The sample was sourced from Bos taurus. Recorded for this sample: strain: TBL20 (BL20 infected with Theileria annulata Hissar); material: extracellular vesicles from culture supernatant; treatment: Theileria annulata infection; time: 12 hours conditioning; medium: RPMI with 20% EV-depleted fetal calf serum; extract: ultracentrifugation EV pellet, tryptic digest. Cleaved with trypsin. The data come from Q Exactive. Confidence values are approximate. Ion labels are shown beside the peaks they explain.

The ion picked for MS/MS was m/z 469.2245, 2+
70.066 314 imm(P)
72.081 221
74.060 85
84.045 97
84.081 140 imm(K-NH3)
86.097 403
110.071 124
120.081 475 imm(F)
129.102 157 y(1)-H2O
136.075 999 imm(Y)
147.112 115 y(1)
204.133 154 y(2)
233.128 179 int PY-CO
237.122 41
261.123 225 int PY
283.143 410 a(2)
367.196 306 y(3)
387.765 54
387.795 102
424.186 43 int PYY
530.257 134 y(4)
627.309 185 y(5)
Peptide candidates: {"YFPYYGK": "99%"}
Modifications: none | Calculated monoisotopic mass: 936.4382 Da | Share of listed intensity explained: 77% | Observed mass: 936.434 Da | Residues the ladder does not order: Y1-F2